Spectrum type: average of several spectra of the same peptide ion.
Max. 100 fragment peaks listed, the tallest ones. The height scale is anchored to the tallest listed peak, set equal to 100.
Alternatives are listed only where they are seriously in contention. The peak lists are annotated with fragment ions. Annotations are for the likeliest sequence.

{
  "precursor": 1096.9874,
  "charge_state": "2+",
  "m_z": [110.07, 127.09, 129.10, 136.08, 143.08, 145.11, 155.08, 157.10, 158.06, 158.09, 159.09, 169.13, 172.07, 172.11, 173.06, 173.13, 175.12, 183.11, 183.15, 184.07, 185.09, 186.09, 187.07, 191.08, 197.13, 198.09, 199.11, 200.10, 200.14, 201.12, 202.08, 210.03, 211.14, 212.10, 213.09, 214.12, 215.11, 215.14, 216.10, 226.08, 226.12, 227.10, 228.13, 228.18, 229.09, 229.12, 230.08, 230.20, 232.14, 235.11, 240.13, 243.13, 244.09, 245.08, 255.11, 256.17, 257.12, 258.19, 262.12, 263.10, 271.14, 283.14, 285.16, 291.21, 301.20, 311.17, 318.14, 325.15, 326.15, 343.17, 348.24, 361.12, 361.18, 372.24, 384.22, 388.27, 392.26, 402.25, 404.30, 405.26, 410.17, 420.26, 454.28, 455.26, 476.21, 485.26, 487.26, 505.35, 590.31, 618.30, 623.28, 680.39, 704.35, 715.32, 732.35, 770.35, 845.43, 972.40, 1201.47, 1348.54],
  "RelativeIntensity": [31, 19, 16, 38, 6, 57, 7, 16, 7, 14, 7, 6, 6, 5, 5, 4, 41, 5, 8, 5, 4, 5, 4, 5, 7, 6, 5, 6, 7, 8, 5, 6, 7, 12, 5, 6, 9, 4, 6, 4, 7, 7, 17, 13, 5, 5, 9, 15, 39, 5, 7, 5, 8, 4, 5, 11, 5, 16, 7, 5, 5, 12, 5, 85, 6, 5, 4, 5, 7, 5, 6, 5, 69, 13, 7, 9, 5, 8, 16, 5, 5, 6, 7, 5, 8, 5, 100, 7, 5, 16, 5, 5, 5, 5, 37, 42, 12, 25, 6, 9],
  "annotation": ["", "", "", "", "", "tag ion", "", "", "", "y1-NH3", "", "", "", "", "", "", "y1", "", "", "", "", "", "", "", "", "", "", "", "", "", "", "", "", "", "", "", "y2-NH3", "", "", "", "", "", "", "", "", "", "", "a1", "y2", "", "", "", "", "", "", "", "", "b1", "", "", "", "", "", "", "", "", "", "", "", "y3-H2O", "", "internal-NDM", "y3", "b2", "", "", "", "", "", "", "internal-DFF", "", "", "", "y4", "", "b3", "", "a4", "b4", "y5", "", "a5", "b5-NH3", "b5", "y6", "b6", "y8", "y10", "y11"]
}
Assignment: [iTRAQ4plex]-INDMNLFNDSDFFDEGR, very strong
PTMs: an iTRAQ 4-plex tag on the N-terminus; Formula: C92[13C]3H137N24[15N]O33S; Residues the ladder does not order: N8-D9, S10-D11

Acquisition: The sample material stems from Plasmodium falciparum. Fragmentation = HCD.